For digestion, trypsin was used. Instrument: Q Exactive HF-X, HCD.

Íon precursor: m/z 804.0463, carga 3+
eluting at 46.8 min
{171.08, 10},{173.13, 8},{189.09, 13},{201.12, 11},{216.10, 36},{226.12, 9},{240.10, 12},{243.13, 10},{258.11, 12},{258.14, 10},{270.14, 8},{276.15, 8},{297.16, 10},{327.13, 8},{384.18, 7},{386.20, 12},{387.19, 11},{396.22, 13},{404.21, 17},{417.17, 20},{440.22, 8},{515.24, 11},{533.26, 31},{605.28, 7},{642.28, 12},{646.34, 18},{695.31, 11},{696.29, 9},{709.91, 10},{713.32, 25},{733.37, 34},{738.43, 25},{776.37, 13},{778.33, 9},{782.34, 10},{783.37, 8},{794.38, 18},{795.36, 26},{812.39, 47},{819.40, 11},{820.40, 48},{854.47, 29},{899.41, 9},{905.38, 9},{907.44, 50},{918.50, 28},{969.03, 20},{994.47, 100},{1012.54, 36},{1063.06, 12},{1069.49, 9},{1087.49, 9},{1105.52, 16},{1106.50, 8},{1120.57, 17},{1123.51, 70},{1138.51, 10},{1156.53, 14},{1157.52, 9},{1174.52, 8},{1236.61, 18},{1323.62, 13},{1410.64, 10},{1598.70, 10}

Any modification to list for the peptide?
None to report.

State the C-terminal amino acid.
Lysine, i.e. K.

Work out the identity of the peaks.
994.47	y9
1123.51	y10
907.44	y8
820.40	y7
812.39	b8
216.10	b2
733.37	y6
533.26	y4
795.36	b8-NH3
713.32	b7
417.17	b4
794.38	b8-H2O
646.34	y5
1236.61	y11
404.21	y3
1156.53	b12-H2O
396.22	int(PQAV)
1323.62	y12
189.09	int(ST)
386.20	y3-H2O
240.10	int(EQ-H2O)
642.28	b6
258.11	int(EQ)
695.31	b7-H2O
515.24	y4-H2O
201.12	int(SL)
387.19	y3-NH3
1410.64	y13
243.13	int(LE)
171.08	int(ST-H2O)
297.16	int(PQA)
258.14	y2-H2O
899.41	b9
1087.49	b11
1069.49	b11-H2O
696.29	b7-NH3
226.12	int(PQ)
1157.52	b12-NH3
1174.52	b12
276.15	y2
173.13	int(SL-CO)
1106.50	y10-NH3
384.18	int(SPQA)

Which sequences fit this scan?
SQNSPQAVSTSSLESSSSIEQEK
Certainty: 99%

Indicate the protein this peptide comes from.
Myotubularin-related protein 13 (Sbf2, E9PXF8), residues 1209 to 1231.